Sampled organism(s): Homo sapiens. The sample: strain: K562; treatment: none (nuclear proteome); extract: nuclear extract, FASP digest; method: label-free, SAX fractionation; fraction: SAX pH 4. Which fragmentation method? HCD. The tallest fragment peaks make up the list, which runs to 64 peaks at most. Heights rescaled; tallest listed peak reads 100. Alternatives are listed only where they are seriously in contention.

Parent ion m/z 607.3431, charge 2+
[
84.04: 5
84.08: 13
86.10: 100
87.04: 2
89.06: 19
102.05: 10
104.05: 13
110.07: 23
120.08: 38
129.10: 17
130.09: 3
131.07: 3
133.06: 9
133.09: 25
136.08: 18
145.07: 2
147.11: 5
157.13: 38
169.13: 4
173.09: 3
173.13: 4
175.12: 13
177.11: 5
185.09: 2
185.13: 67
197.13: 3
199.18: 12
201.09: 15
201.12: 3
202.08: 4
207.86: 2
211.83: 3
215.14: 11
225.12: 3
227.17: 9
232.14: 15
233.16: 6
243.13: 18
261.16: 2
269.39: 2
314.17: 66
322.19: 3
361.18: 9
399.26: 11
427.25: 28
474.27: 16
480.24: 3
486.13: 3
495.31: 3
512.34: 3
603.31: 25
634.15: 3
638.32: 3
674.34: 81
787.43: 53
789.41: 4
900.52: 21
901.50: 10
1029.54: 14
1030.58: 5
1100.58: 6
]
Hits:
1) LAELIAELEGR, 99%
Calculated mass: 1212.6714 Da
Explained intensity: 69%
Protein: E3 ubiquitin-protein ligase TRIM11 (TRIM11, Q96F44)
Position in protein: 225-235
Protein's organism: Homo sapiens
Measured neutral mass: 1212.672 Da
Residues whose order the peaks leave open: none
Fragment matches: imm E-H2O (84.04) | imm L/I (86.10) | imm E (102.05) | a2 (157.13) | internal-AE-CO (173.09) | y1 (175.12) | b2 (185.13) | internal-LI-CO (199.18) | internal-AE (201.09) | internal-EL-CO (215.14) | internal-EL-H2O (225.12) | internal-LI (227.17) | y2 (232.14) | internal-EL (243.13) | b3 (314.17) | y3 (361.18) | a4 (399.26) | b4 (427.25) | y4 (474.27) | y5 (603.31) | y6 (674.34) | y7 (787.43) | y8 (900.52) | y10 (1100.58)